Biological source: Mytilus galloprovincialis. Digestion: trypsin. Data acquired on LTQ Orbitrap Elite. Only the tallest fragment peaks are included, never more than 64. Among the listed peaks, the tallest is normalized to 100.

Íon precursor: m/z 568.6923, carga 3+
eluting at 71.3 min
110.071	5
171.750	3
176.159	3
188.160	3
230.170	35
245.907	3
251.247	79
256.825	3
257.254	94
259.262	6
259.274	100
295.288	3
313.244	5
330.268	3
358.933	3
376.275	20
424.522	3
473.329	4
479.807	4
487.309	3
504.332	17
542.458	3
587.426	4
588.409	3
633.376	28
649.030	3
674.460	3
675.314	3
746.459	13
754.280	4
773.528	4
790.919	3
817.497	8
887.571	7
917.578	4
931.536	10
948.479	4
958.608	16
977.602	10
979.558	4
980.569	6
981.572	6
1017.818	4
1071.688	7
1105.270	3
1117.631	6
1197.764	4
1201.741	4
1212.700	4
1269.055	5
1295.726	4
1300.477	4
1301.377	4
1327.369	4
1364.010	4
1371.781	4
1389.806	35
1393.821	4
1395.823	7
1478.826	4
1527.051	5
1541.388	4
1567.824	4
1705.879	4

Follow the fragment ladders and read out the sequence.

The precursor ion (m/z 568.6923, charge 3+) has a neutral mass of 1703.055 Da.

With water plus a proton (19.018) as the starting point, the y ladder from the C-terminus reads:
y1 376.275: +357.257 = K(+229.16)
y2 504.332: +128.057 = Q
y3 633.376: +129.044 = E
y4 746.459: +113.083 = L/I
y5 817.497: +71.038 = A
y6 931.536: +114.039 = N
y? 1117.631: +186.095 = a gap consistent with W, or S + V
Taking the last y ion from MH+ leaves 586.43 = K(+229.16) with the terminal +229.16

The b ladder begins at 1.007 (a proton) and is read from the N-terminus:
b1 587.426: +586.419 = K(+229.16) with the terminal +229.16
b2 674.460: +87.034 = S
b3 773.528: +99.068 = V
b4 887.571: +114.043 = N
b5 958.608: +71.037 = A
b6 1071.688: +113.080 = L/I
MH+ less water exceeds the last b ion by 614.36, corresponding to an unresolved gap

For the matched peptide, [+229.1629]-K[+229.1629]SVNAIEQK[+229.1629], the calculated mass is 1703.055 Da. Note that the steps do not separate L from I.

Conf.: confident, 99%
Marked peaks:
ion	m/z
tag ion	230.170
y3	633.376
y1	376.275
y2	504.332
b5	958.608
y4	746.459
y6	931.536
y5	817.497
b4	887.571
b6	1071.688
y8	1117.631
b3	773.528
b1	587.426
b5 2+	479.807
b2	674.460
y2-NH3	487.309